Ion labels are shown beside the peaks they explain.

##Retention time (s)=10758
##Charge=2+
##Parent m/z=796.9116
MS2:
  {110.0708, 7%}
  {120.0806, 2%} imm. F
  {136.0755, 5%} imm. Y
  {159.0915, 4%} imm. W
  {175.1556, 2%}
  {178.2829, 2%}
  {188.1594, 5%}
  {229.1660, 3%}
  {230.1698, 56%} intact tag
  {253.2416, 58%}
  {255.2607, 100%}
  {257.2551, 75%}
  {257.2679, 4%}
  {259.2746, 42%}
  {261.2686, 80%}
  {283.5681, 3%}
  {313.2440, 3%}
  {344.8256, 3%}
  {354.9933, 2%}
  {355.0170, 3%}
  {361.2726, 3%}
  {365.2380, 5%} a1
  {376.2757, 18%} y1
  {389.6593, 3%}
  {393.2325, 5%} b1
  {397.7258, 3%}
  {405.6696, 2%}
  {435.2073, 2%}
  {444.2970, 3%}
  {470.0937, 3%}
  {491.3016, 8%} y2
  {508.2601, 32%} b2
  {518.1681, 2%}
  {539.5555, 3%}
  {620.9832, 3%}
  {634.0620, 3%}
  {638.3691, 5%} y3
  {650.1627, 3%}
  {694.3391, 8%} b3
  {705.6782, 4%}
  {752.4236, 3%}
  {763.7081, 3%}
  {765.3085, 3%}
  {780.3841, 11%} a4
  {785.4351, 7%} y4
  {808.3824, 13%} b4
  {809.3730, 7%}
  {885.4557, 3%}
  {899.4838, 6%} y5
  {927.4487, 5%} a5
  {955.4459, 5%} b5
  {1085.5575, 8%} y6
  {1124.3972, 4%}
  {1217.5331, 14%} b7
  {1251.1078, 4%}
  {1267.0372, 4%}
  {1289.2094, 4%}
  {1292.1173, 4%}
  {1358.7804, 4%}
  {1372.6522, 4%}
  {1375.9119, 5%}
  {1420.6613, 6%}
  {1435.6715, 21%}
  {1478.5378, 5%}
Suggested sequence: [+229.1629]-YDWNFFDK[+229.1629] (0.99)
Matched intensity: 30%
Cleavages seen: 7 of 7
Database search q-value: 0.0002
Observed mass: 1591.809 Da

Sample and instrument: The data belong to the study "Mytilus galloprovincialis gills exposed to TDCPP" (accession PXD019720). The sample originates from Mytilus galloprovincialis. Recorded for this sample: run type: fraction series; material: gills; mixed conditions: control, solvent control (acetone) and TDCPP 10 µg/L at 7 and 28 days; extract: high pH reversed-phase peptide fraction; fraction: fraction 6. The proteins were cleaved with trypsin. MS instrument: LTQ Orbitrap Elite.